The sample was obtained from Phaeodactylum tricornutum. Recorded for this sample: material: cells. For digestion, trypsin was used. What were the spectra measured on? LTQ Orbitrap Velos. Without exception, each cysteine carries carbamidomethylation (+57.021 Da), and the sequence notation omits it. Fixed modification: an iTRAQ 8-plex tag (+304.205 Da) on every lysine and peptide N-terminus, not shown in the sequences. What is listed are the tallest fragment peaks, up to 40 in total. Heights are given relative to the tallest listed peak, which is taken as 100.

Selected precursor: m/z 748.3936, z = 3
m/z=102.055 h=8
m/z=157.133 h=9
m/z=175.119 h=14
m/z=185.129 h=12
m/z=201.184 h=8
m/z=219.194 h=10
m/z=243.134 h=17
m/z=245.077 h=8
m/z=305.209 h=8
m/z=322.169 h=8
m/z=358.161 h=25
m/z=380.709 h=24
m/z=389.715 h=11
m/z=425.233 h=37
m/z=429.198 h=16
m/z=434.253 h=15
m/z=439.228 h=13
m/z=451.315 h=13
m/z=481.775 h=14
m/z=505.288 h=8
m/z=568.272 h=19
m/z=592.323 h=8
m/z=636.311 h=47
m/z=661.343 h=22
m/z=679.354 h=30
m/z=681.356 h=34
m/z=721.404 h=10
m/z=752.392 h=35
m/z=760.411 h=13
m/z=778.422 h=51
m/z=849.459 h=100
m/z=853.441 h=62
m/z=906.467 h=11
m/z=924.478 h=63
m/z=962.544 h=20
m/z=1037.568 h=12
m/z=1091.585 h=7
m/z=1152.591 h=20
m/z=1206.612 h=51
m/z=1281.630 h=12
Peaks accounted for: [(175.12, "y1+"), (439.23, "y3+"), (568.27, "y4+"), (681.36, "y5+"), (752.39, "y6+"), (853.44, "y7+"), (924.48, "y8+"), (1037.57, "y9+"), (1152.59, "y10+"), (1281.63, "y11+"), (434.25, "b1+"), (505.29, "b2+"), (592.32, "b3+"), (679.35, "b4+"), (778.42, "b5+"), (849.46, "b6+"), (962.54, "b7+"), (1091.59, "b8+"), (1206.61, "b9+"), (906.47, "y8-H2O+"), (661.34, "b4-H2O+"), (760.41, "b5-H2O+"), (157.13, "internal AL-CO"), (185.13, "internal AL"), (243.13, "internal LE"), (245.08, "internal ED"), (358.16, "internal LED"), (429.20, "internal ALED"), (102.06, "E immonium")]
Putative peptide: EASSVALEDLATALQ(+0.98)TYR [very high, 99%]
Formula: C90[13C]7H159N24[15N]O35
Calculated mass: 2242.1636 Da
Intensity explained: 79%
Bond coverage: 16 of 17
Source protein: Uncharacterized protein (PTTT1_LOCUS29836, A0A8J9SYU9)
Residues: 205-222
Neutral mass: 2242.159 Da